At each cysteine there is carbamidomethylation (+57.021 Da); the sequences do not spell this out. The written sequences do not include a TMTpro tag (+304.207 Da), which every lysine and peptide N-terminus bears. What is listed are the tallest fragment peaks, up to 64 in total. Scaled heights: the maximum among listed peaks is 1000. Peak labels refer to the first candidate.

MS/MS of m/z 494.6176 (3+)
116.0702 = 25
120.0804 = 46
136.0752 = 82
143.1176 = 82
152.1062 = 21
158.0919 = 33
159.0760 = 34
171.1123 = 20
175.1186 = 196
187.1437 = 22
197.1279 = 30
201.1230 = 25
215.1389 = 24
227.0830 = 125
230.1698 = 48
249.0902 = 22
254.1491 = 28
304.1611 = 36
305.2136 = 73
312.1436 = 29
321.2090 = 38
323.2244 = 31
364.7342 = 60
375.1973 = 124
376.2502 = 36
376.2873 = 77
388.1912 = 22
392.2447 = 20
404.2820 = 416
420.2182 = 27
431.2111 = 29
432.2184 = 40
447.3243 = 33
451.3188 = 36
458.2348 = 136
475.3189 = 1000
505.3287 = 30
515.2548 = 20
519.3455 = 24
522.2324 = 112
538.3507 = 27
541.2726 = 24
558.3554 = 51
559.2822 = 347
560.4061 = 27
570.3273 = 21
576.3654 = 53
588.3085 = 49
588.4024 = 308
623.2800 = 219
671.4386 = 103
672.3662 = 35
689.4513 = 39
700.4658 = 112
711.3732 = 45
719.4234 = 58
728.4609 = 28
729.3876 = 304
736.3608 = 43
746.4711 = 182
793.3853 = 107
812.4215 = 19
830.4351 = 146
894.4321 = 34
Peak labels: 175.1186 is y1 +R; 304.1611 is y2 +E; 375.1973 is y3 +A; 522.2324 is y4 +M(ox); 623.2800 is y5 +T; 312.1436 is y5++; 736.3608 is y6 +L; 793.3853 is y7 +G; 894.4321 is y8 +T; 404.2820 is b1 +V; 475.3189 is b2 +A; 588.4024 is b3 +L; 689.4513 is b4 +T; 746.4711 is b5 +G; 158.0919 is y1-NH3; 458.2348 is y4-CH4SO; 559.2822 is y5-CH4SO; 672.3662 is y6-CH4SO; 729.3876 is y7-CH4SO; 388.1912 is y7-H2O++; 830.4351 is y8-CH4SO; 671.4386 is b4-H2O; 728.4609 is b5-H2O; 376.2873 is a1; 447.3243 is a2; 560.4061 is a3; 143.1176 is internal GL-CO; 159.0760 is internal TG; 171.1123 is internal GL; 187.1437 is internal LT-CO; 197.1279 is internal LT-H2O; 215.1389 is internal LT; 249.0902 is internal TM(ox); 305.2136 is cleaved tag
Likeliest peptide: VALTGLTM(ox)AER, secure
Modifications: oxidation on M8
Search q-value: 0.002

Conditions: For digestion, trypsin was used. The peptides were measured on Orbitrap Exploris 480. Multiply charged fragments may be listed at their singly charged m/z, since the data were charge-deconvoluted.